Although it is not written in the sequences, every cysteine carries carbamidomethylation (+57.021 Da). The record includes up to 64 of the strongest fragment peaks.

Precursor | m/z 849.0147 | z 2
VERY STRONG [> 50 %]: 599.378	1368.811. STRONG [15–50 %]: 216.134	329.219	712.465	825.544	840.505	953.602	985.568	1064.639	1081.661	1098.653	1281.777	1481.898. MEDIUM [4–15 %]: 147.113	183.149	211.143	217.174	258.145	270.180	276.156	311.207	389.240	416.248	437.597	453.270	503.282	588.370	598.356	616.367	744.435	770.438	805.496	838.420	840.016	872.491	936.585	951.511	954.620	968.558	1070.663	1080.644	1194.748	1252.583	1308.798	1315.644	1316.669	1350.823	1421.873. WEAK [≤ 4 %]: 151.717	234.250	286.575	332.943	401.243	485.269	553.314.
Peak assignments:
y1	147.113
int(LP-28)	183.149
int(LP)	211.143
b2	216.134
y2-18	258.145
y2	276.156
b3-18	311.207
b3	329.219
y3	389.240
b4	416.248
int(PLLE)	453.270
b5-18	485.269
b5	503.282
a6	588.370
b11^2	598.356
y5	599.378
b6	616.367
y6	712.465
y14^2	805.496
y7	825.544
precursor-18^2	840.016
precursor-17^2	840.505
b8	872.491
y8-17	936.585
y8	953.602
b9	985.568
y9-17	1064.639
a10	1070.663
b10-18	1080.644
y9	1081.661
b10	1098.653
y10	1194.748
y11	1281.777
b12	1308.798
y12	1368.811
b13	1421.873
y13	1481.898
Likeliest peptide: SKISSIQQLLPLLEK
Confidence: high
Modifications: none; Molecular formula: C77H137N19O23; Calculated mass: 1696.0135 Da; Precursor mass error: +0.8 ppm; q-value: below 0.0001; From protein: Chaperonin GroEL (groEL2, A0A0D8FX83); Residues: 223-237; Termini: one end was not made by the enzyme; Order not shown by the fragments: none

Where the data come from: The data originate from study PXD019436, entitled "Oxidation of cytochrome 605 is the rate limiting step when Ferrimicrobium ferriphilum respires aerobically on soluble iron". Sample organism: Ferrimicrobium acidiphilum DSM 19497. Conditions of this sample: strain: DSM 19497; material: cells. The peptides come from proteins digested with trypsin. Fragmentation: HCD; instrument: Orbitrap Fusion.